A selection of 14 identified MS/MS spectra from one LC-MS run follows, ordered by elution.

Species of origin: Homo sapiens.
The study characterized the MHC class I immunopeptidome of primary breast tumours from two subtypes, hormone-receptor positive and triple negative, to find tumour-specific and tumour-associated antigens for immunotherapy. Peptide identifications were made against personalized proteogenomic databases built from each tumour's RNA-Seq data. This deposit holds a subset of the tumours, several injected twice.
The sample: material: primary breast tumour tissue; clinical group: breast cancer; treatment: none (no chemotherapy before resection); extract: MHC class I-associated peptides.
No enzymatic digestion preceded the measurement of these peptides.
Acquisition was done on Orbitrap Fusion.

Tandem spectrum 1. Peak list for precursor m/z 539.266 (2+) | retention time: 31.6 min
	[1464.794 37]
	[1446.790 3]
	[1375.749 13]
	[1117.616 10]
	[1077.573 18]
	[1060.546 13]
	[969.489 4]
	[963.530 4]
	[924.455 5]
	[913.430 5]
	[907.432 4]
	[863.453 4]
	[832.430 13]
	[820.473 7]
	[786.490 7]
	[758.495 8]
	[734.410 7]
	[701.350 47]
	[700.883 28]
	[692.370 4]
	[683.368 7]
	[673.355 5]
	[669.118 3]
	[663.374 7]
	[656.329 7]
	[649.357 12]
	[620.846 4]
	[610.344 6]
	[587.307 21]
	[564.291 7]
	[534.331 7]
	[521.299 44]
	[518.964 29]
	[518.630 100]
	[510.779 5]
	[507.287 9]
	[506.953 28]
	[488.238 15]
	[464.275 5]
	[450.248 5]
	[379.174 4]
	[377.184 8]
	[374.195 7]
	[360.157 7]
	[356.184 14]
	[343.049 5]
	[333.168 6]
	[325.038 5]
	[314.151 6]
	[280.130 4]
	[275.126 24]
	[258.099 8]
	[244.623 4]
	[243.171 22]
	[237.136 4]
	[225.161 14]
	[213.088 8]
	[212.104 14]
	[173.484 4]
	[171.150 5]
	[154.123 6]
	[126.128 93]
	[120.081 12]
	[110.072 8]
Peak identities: y2 280.130, y3 377.184, b2 275.126, b3 374.195, b4 488.238, b4++ 244.623, b5 587.307, b6 701.350, y3-NH3 360.157, b3-H2O 356.184, a6 673.355, Imm-H 110.072, Imm-F 120.081
Peptide call: HHVNVNPNF
Estimated confidence: almost certain, 99%

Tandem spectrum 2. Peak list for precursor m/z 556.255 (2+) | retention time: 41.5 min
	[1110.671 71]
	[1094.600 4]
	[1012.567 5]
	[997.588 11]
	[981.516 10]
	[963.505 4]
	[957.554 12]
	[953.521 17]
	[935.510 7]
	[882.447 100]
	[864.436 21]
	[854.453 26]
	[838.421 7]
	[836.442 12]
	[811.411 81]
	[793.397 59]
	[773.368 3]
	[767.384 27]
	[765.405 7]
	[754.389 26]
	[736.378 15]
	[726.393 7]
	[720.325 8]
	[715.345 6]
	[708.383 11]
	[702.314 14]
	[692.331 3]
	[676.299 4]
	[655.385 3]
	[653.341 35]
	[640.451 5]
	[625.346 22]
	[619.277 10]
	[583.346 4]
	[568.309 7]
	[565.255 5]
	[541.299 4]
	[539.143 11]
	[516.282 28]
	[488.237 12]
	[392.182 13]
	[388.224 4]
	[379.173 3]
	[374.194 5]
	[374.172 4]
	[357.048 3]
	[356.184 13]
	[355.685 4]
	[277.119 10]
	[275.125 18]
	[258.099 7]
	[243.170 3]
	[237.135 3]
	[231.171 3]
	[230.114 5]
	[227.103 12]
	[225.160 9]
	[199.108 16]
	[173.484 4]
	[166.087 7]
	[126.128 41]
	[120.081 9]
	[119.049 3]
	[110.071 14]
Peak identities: y1 166.087, y3 392.182, b2 275.125, b3 374.194, b4 488.237, b5 619.277, b6 720.325, y2-H2O 277.119, y3-H2O 374.172, b3-H2O 356.184, b6-H2O 702.314, a6 692.331, Imm-H 110.071, Imm-F 120.081
Peptide call: HHVNMTPEF
Estimated confidence: highly likely, 90%

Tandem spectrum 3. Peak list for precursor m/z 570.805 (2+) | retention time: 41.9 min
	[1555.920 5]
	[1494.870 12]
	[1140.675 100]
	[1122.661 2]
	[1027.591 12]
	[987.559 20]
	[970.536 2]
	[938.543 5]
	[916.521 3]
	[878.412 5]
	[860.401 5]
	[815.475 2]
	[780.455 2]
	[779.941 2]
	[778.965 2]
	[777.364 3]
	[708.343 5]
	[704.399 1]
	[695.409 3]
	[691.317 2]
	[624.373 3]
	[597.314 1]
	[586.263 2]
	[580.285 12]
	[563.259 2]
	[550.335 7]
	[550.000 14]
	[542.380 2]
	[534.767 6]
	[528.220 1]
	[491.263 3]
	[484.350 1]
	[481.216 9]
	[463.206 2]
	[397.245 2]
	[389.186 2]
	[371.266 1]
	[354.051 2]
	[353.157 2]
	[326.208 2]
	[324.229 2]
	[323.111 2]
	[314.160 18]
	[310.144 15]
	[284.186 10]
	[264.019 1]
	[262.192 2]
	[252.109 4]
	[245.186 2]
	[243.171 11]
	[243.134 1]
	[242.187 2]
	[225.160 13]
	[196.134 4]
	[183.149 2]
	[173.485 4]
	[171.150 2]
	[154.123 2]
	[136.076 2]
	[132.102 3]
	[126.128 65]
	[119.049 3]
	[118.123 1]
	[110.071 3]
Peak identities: y1 132.102, y2 245.186, b2 252.109, b3 353.157, b4 481.216, b5 580.285, b6 708.343, b4-H2O 463.206, b5-NH3 563.259, b6-NH3 691.317, b7-H2O 777.364, b7-H2O++ 389.186, b8-H2O 878.412, Imm-H 110.071
Peptide call: NHTQVQSTLL
Estimated confidence: highly likely, 90%

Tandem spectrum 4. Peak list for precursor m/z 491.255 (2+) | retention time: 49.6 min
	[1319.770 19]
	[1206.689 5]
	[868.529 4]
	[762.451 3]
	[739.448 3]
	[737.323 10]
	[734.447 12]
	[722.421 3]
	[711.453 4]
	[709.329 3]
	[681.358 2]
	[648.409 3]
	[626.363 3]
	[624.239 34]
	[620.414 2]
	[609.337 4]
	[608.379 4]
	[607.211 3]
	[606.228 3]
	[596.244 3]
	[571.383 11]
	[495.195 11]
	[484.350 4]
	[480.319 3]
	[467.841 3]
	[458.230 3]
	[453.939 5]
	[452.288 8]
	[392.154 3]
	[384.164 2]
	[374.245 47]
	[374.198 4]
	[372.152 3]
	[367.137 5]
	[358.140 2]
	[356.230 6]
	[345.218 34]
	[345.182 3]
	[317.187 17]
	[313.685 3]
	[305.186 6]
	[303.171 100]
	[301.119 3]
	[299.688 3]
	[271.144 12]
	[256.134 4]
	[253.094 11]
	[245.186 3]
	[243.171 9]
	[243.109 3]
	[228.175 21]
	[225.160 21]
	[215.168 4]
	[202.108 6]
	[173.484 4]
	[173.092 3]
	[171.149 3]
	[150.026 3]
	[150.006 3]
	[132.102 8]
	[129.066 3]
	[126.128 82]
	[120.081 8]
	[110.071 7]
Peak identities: y1 132.102, y2 245.186, b2 253.094, b3 367.137, b4 495.195, b5 624.239, b6 737.323, b5-H2O 606.228, b5-NH3 607.211, a5 596.244, a6 709.329, Imm-H 110.071
Peptide call: DHNQEILL
Estimated confidence: highly likely, 90%

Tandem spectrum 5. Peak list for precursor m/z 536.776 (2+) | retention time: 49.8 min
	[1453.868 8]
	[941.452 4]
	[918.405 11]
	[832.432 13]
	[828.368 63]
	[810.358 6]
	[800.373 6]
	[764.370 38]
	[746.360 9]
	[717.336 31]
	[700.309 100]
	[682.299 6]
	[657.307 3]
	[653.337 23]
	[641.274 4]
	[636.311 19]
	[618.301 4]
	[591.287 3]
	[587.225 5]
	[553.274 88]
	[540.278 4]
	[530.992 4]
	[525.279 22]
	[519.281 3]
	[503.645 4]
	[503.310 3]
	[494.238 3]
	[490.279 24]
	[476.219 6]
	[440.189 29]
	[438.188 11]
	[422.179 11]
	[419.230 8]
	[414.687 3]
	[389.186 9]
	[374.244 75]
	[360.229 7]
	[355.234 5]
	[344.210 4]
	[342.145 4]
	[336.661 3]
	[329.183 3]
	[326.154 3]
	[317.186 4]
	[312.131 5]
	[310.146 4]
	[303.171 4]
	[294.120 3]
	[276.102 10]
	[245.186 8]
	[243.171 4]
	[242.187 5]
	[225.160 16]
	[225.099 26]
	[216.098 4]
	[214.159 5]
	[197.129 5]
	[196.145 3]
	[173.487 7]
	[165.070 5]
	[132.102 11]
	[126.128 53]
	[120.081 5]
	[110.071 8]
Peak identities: y1 132.102, y2 245.186, b2 225.099, b3 312.131, b4 440.189, b5 553.274, b6 700.309, b7 828.368, b7++ 414.687, b8 941.452, y3-H2O 355.234, b3-H2O 294.120, b4-H2O 422.179, b6-CH4SO 636.311, b6-H2O 682.299, b6-NH3++ 342.145, b7-CH4SO 764.370, b7-H2O 810.358, a5 525.279, a7 800.373, int. SQ 216.098, int. M(+15.99)Q 276.102, int. SQL 329.183, int. QLM(+15.99) 389.186, int. SQLM(+15.99) 476.219, Imm-H 110.071
Peptide call: SHSQLM(+15.99)QLI
Estimated confidence: almost certain, 99%

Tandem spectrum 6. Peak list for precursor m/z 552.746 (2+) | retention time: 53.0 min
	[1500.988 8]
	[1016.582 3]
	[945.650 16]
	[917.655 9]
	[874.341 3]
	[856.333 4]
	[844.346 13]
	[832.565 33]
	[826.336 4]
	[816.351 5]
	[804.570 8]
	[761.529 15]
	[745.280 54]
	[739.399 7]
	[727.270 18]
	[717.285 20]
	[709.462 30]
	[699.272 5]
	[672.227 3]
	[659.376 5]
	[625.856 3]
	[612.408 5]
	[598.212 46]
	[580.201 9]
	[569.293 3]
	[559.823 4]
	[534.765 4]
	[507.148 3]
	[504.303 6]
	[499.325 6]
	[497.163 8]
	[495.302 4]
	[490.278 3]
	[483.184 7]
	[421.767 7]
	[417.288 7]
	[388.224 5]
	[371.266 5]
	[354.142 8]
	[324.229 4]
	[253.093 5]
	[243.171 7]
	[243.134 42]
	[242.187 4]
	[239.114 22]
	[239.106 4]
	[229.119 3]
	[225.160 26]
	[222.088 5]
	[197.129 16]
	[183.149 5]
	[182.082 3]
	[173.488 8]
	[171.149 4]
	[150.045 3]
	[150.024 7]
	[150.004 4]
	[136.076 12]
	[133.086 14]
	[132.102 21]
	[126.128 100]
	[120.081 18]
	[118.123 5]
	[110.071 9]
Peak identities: y1 132.102, b2 239.114, b3 354.142, b4 483.184, b5 598.212, b6 745.280, b7 844.346, y2-H2O 243.134, b5-H2O 580.201, b6-H2O 727.270, b7-H2O 826.336, a6 717.285, a7 816.351, int. HDED 497.163, Imm-H 110.071, Imm-F 120.081
Peptide call: THDEDFVEL
Estimated confidence: almost certain, 99%

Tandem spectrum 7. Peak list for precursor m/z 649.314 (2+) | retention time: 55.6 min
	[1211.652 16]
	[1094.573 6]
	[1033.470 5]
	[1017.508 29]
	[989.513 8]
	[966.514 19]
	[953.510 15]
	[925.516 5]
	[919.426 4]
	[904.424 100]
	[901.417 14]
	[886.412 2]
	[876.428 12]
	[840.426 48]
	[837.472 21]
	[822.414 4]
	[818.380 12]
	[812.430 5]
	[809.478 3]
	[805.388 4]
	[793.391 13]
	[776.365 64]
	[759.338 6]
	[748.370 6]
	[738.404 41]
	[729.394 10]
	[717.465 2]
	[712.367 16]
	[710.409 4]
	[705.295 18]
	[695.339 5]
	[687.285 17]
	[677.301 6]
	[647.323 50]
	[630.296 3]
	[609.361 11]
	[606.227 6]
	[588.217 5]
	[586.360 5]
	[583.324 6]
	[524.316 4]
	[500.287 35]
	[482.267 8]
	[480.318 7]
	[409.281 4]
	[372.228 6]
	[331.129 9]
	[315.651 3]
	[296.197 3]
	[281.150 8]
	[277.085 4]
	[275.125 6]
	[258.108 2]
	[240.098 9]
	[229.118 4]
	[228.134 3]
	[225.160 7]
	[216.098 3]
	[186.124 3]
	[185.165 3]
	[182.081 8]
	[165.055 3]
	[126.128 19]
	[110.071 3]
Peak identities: b2 275.125, b5 606.227, b6 705.295, b7 818.380, b8 919.426, b9 1033.470, b5-H2O 588.217, b6-H2O 687.285, b8-H2O 901.417, a6 677.301, Imm-H 110.071
Peptide call: HHDESVLTNVF
Estimated confidence: highly likely, 90%

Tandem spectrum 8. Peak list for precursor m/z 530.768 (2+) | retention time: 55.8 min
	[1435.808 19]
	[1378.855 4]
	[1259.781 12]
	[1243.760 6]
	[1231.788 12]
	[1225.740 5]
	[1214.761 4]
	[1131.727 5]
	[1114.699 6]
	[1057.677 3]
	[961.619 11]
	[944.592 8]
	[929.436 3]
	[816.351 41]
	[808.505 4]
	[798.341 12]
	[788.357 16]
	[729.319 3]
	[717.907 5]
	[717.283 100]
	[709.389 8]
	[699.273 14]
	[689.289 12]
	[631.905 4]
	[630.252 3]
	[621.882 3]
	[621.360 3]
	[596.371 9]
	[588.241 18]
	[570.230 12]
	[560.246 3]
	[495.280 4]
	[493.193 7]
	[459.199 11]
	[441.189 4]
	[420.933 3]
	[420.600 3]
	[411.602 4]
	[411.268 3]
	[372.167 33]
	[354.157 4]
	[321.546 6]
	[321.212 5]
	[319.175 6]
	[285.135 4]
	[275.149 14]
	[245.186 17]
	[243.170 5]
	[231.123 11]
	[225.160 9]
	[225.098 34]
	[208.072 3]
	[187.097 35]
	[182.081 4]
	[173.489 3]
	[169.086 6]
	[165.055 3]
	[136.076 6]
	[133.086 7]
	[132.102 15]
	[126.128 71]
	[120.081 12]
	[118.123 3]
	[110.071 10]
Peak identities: y1 132.102, y2 245.186, b2 225.098, b3 372.167, b4 459.199, b5 588.241, b6 717.283, b7 816.351, b8 929.436, b3-H2O 354.157, b4-H2O 441.189, b5-H2O 570.230, b6-H2O 699.273, b7-H2O 798.341, a5 560.246, a6 689.289, a7 788.357, int. HF 285.135, int. FSEE 493.193, Imm-H 110.071, Imm-F 120.081
Peptide call: SHFSEEVLL
Estimated confidence: almost certain, 99%

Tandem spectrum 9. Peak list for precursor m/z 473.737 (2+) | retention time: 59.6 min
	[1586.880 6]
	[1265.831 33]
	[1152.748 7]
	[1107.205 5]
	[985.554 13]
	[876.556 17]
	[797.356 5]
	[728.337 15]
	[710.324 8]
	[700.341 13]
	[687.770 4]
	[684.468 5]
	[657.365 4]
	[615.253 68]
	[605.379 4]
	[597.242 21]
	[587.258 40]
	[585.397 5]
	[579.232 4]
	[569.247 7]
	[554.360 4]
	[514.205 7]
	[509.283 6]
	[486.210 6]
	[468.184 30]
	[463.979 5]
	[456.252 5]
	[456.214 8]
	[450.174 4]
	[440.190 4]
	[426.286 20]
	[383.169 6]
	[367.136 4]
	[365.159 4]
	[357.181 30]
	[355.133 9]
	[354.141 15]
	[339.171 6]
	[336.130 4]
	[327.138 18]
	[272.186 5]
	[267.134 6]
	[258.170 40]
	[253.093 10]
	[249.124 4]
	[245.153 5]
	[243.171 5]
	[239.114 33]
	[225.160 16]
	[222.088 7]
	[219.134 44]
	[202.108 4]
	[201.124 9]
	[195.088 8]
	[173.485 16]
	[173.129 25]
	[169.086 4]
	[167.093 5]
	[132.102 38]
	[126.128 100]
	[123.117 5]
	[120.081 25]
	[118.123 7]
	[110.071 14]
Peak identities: y1 132.102, y2 219.134, b2 239.114, b3 354.141, b5 468.184, b6 615.253, b7 728.337, y2-H2O 201.124, b3-H2O 336.130, b5-H2O 450.174, b6-H2O 597.242, b7-H2O 710.324, b8-H2O 797.356, a5 440.190, a6 587.258, a7 700.341, int. HDGG 367.136, Imm-H 110.071, Imm-F 120.081
Peptide call: THDGGFLSL
Estimated confidence: almost certain, 99%

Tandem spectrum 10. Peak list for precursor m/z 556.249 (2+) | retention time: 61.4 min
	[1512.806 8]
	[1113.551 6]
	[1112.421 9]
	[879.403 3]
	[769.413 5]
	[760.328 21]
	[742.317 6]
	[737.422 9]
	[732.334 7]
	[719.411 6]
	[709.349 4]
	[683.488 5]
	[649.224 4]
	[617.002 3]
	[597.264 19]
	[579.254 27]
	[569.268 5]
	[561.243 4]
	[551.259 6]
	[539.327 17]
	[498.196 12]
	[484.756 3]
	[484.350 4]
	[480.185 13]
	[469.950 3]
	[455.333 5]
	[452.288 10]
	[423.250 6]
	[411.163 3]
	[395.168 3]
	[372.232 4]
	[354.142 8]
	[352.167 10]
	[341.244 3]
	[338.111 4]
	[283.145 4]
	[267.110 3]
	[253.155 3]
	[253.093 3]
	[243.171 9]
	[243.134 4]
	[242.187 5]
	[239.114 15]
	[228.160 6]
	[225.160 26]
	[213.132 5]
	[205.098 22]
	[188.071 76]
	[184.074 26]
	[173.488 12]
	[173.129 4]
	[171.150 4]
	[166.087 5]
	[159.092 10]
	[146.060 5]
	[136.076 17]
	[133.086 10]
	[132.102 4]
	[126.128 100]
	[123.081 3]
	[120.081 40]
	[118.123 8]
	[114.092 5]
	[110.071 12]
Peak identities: y1 205.098, y2 352.167, b2 239.114, b3 354.142, b4 411.163, b5 498.196, b6 597.264, b7 760.328, b5-H2O 480.185, b6-H2O 579.254, b7-H2O 742.317, a6 569.268, a7 732.334, Imm-H 110.071, Imm-F 120.081, Imm-Y 136.076, Imm-W 159.092
Peptide call: THDGSVYFW
Estimated confidence: almost certain, 99%

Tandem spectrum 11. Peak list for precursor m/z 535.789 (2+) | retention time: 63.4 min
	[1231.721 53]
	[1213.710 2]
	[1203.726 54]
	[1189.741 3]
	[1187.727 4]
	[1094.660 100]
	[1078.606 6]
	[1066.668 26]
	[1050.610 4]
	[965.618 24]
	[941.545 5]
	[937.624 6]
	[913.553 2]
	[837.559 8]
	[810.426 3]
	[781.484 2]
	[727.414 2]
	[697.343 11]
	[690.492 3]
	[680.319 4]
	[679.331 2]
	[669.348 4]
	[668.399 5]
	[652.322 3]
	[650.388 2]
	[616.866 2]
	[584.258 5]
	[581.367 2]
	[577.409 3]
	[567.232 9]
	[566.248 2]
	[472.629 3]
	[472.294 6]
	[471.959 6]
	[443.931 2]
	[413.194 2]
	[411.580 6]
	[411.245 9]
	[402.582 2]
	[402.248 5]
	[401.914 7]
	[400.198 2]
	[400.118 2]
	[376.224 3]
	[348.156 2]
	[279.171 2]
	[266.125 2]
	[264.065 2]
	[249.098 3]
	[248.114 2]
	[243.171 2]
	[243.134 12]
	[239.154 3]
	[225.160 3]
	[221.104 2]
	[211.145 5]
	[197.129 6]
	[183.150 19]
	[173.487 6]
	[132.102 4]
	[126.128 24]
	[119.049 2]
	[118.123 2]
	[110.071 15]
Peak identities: y1 132.102, b2 266.125, b3 413.194, b5 584.258, b6 697.343, b7 810.426, y2-H2O 243.134, b2-H2O 248.114, b2-NH3 249.098, b5-H2O 566.248, b5-NH3 567.232, b6-H2O 679.331, b6-NH3 680.319, a6 669.348, Imm-H 110.071
Peptide call: QHFNGLLEI
Estimated confidence: highly likely, 90%

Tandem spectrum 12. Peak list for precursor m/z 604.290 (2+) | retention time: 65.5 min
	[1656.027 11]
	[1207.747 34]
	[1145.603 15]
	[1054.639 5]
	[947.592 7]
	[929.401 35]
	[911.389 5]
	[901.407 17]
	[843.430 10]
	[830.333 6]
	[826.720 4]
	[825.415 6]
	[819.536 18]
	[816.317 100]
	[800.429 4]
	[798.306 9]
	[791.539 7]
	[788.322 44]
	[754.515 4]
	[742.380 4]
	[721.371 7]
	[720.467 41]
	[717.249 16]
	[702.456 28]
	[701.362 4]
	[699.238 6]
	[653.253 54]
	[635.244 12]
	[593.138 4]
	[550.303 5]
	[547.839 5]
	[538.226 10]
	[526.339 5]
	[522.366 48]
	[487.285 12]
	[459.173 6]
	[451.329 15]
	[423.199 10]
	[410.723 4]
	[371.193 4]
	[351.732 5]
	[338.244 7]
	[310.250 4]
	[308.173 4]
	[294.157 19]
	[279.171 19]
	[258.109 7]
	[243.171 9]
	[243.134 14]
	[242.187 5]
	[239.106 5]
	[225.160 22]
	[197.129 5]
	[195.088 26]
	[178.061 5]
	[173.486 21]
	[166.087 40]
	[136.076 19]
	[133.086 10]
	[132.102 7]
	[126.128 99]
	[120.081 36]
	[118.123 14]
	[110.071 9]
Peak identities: y1 166.087, y2 279.171, b2 195.088, b3 294.157, b4 423.199, b5 538.226, b6 653.253, b7 816.317, b8 929.401, b6-H2O 635.244, b7-H2O 798.306, b8-H2O 911.389, a7 788.322, a8 901.407, int. VEDD 459.173, Imm-H 110.071, Imm-F 120.081, Imm-Y 136.076
Peptide call: GHVEDDYILF
Estimated confidence: almost certain, 99%

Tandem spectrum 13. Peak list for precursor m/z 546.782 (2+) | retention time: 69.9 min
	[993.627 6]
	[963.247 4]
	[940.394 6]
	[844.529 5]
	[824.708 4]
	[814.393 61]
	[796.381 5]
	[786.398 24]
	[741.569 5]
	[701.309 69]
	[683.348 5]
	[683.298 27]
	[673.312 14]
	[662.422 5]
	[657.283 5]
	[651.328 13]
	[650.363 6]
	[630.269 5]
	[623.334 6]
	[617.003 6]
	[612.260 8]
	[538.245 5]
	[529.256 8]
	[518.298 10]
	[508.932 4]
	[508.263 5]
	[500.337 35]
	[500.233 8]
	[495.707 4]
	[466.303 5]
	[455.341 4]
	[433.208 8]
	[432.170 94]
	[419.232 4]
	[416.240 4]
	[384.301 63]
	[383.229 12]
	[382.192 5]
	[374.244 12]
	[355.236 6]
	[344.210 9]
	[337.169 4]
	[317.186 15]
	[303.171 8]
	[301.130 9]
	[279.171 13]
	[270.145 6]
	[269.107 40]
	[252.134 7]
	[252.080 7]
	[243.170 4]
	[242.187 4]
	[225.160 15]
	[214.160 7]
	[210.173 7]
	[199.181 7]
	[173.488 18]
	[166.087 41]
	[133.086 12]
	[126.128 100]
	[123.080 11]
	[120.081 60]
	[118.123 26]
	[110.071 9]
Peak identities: y1 166.087, y2 279.171, b2 269.107, b3 432.170, b5 630.269, b6 701.309, b7 814.393, y3-H2O 374.244, b5-H2O 612.260, b6-H2O 683.298, b7-H2O 796.381, a6 673.312, a7 786.398, int. PTA-H2O 252.134, int. PTA 270.145, int. HY 301.130, int. PTAL 383.229, int. YPTA 433.208, Imm-H 110.071, Imm-F 120.081
Peptide call: MHYPTALLF
Estimated confidence: almost certain, 99%

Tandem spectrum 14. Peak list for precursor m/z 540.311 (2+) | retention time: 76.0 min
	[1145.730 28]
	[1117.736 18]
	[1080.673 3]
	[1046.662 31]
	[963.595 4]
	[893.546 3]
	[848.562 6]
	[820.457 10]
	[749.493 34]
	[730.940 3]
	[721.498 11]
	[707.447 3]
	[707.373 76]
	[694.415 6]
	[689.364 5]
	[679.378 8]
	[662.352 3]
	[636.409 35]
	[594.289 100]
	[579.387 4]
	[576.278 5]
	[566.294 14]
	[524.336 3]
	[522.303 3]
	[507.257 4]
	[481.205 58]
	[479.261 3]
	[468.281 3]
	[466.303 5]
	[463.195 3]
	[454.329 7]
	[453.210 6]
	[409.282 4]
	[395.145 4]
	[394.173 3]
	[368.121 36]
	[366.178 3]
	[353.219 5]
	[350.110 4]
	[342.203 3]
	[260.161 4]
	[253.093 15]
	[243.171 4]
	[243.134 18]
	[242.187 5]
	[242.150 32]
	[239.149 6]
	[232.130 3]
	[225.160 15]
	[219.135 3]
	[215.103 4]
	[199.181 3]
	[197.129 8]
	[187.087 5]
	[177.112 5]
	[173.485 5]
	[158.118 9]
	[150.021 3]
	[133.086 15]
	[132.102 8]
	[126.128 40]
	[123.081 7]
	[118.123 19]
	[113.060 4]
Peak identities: y1 132.102, y2 260.161, b2 253.093, b3 368.121, b4 481.205, b5 594.289, b6 707.373, b7 820.457, y2-H2O 242.150, y2-NH3 243.134, b3-H2O 350.110, b4-H2O 463.195, b5-H2O 576.278, b6-H2O 689.364, a4 453.210, a5 566.294, a6 679.378, int. DLL 342.203, int. HDL 366.178, int. HDLL 479.261
Peptide call: DHDLLLLQL
Estimated confidence: almost certain, 99%